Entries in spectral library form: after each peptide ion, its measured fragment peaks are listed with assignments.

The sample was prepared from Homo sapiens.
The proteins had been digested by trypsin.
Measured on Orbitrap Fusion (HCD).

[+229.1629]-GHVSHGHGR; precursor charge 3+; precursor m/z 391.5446
151.098 / 395
158.092 / 553 <y1-17>
165.767 / 337
166.554 / 297
167.093 / 1136 <int. HG-28>
175.118 / 2140 <y1>
178.060 / 759
179.092 / 690
185.104 / 451 <y3^2+>
186.083 / 376
195.087 / 3789 <int. HG>
197.103 / 1038 <int. SH-28>
198.631 / 4180
199.130 / 684
212.629 / 1312 <b2^2+>
217.071 / 419
225.097 / 818 <int. SH>
226.270 / 1709
230.169 / 967 <cleaved tag>
232.140 / 1501 <y2>
234.098 / 666
247.197 / 501
252.110 / 372 <int. GHG>
282.143 / 1558 <y5^2+>
287.190 / 2527 <b1>
305.680 / 855 <b4^2+>
308.138 / 534
314.142 / 360
325.659 / 861 <y6^2+>
331.150 / 1014
343.059 / 323
366.188 / 635 <y7-18^2+>
369.199 / 1619 <y3>
374.155 / 853
396.254 / 4231 <a2>
409.190 / 1132 <y4-17>
424.180 / 351
424.249 / 10000 <b2>
426.219 / 7261 <y4>
495.323 / 977 <a3>
523.318 / 2076 <b3>
546.254 / 453 <y5-17>
563.275 / 1692 <y5>
582.354 / 659 <a4>
592.339 / 865 <b4-18>
610.350 / 1009 <b4>
611.363 / 424
632.300 / 745 <y6-18>
650.315 / 2019 <y6>
651.305 / 381
749.371 / 345 <y7>
788.890 / 453
Certainty: 0.99

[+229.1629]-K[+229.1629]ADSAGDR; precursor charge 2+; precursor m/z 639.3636
155.126 / 500
156.123 / 341
157.132 / 631
158.093 / 715 <y1-17>
158.132 / 291
159.132 / 518
173.150 / 492
175.119 / 10000 <y1>
175.156 / 583
186.009 / 322
188.159 / 649
206.244 / 300
210.376 / 254
226.270 / 2238
230.170 / 3484 <cleaved tag>
235.117 / 389
247.199 / 334
272.193 / 488
273.118 / 347 <y2-17>
290.541 / 261
329.735 / 313
330.142 / 409 <y3-17>
347.166 / 403 <y3>
387.250 / 1691
409.227 / 405
410.231 / 679
429.493 / 272
433.309 / 770
452.284 / 535
466.285 / 445 <b5^2+>
487.223 / 624 <y5-18>
488.205 / 548 <y5-17>
494.789 / 347 <b6^2+>
505.236 / 7359 <y5>
512.273 / 298
551.793 / 471
552.309 / 2304 <b7^2+>
553.291 / 325
559.427 / 521 <a1>
560.806 / 759
561.315 / 1352
587.428 / 1235 <b1>
600.343 / 487
608.366 / 430
609.349 / 1826
609.842 / 539
617.363 / 513
620.258 / 593 <y6>
621.843 / 385
622.356 / 401
624.347 / 353
630.353 / 1977 <prec-18^2+>
630.854 / 4230 <prec-17^2+>
675.484 / 322
691.300 / 531 <y7>
701.497 / 332
772.484 / 473
773.493 / 4944 <b3>
931.539 / 360
945.464 / 710
946.481 / 1170
949.483 / 715
964.502 / 352
972.297 / 277
988.563 / 337
1048.561 / 878
1060.565 / 546
1062.554 / 391
1086.549 / 347
1102.577 / 1856
1103.595 / 5043 <b7>
1105.579 / 1117
1119.595 / 2493
1120.597 / 7731
1123.601 / 3762
Certainty: 0.95

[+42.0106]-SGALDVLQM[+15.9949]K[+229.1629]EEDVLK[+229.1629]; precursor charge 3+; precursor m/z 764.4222
120.080 / 205
157.133 / 290 <int. AL-28>
169.060 / 5679 <b2-18>
176.161 / 192
185.130 / 205 <int. AL>
186.153 / 209
187.052 / 272
187.071 / 2808 <b2>
187.108 / 563 <int. DV-28>
201.123 / 229 <int. LD-28>
212.103 / 198
215.103 / 439 <int. DV>
226.262 / 963
226.294 / 245
229.118 / 913 <int. LD>
230.113 / 2837 <a3>
230.170 / 3264 <cleaved tag>
240.098 / 464 <b3-18>
242.150 / 831 <int. LQ>
248.181 / 250
258.108 / 10000 <b3>
282.179 / 227
300.155 / 789 <int. ALD>
313.242 / 252
328.187 / 555 <int. LDV>
343.201 / 240
353.185 / 283 <b4-18>
357.176 / 1992 <int. GALD>
371.191 / 2500 <b4>
376.275 / 3721 <y1>
450.194 / 203
456.242 / 246 <int. DVLQ>
468.209 / 1067 <b5-18>
483.755 / 209
486.219 / 2289 <b5>
489.359 / 2791 <y2>
505.303 / 222 <int. M[+15.9949]K[+229.1629]>
569.359 / 190
585.287 / 528 <b6>
588.427 / 2642 <y3>
604.332 / 267
616.345 / 217 <int. K[+229.1629]EE>
620.387 / 192
633.365 / 202
659.902 / 1616 <y7^2+>
660.878 / 203
682.443 / 243
687.913 / 358
692.422 / 253
698.388 / 198
700.406 / 203
700.923 / 225
701.424 / 1597 <y8-64^2+>
702.413 / 279
703.454 / 1580 <y4>
722.918 / 258
723.936 / 191
731.374 / 398 <int. K[+229.1629]EED>
733.419 / 444 <y8^2+>
733.919 / 594 <y8^2+ 13C>
746.432 / 293
756.446 / 636
756.936 / 1360
788.437 / 263 <y9-18^2+>
789.436 / 334
797.453 / 764 <y9^2+>
804.975 / 262
812.996 / 218
821.493 / 243
821.992 / 3350 <y10-64^2+>
827.456 / 296
832.496 / 974 <y5>
853.465 / 220
853.993 / 771 <y10^2+>
871.525 / 1078 <y11-64^2+>
878.412 / 259
903.521 / 508 <y11^2+>
929.034 / 1247 <y12-64^2+>
942.478 / 404
943.516 / 328
961.029 / 396 <y12^2+>
961.540 / 1004 <y6>
963.498 / 208
985.581 / 461
1006.473 / 249
1025.561 / 217
1055.553 / 486
1154.622 / 616
1162.665 / 222
1164.671 / 221
1218.604 / 320
1244.692 / 236
1245.675 / 224
1267.706 / 227
1269.670 / 295
1355.735 / 266
1485.849 / 357
1585.912 / 217
1699.958 / 315
1700.914 / 373
Certainty: 0.99